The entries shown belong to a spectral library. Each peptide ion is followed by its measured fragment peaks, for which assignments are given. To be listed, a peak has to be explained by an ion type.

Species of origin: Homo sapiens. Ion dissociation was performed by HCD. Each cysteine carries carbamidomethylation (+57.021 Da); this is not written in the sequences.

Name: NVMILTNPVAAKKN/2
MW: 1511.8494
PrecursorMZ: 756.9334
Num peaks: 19
104.0533 351 M immonium
171.1129 91 int. VA
186.1237 928 a2+
214.1189 999 b2+
217.1361 104 int. MI-CO
245.1306 133 int. MI
345.1586 842 b3+
389.2509 134 y3+
458.2425 145 b4+
460.2870 336 y4+
531.3222 128 y5+
641.8705 539 y12-NH3++
727.4481 793 y7+
841.4864 172 y8+
942.5360 751 y9+
1055.6202 691 y10+
1168.6954 315 y11+
1282.7241 168 y12-NH3+
1299.7361 291 y12+
Estimated probability: 0.99

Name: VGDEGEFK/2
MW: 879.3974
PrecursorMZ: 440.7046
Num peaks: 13
120.0805 150 F immonium
129.1019 324 a2+
130.0858 100 y1-NH3+
147.1126 145 y1+
157.0970 150 b2+
294.1805 227 y2+
423.2247 28 y3+
480.2455 141 y4+
591.2767 45 y5-H2O+
609.2872 223 y5+
724.3136 202 y6+
763.3311 30 y7-H2O+
781.3336 999 y7+
Estimated probability: 0.99

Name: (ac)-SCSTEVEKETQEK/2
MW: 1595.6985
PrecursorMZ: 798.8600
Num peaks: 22
129.1032 335 y1-H2O+
147.1139 397 y1+
258.1465 339 y2-H2O+
272.0702 342 b2-H2O+
276.1570 391 y2+
404.2174 142 y3+
460.1517 301 b4-H2O+
505.2652 680 y4+
560.2819 357 y9++
589.1984 135 b5-H2O+
634.3070 499 y5+
654.3246 497 y11++
688.2636 122 b6-H2O+
762.4034 644 y6+
789.8536 636 precursor-H2O++
891.4482 999 y7+
990.5141 990 y8+
1092.4647 167 b9+
1119.5580 694 y9+
1220.6064 394 y10+
1321.5619 111 b11+
1450.6056 162 b12+
Estimated probability: 0.99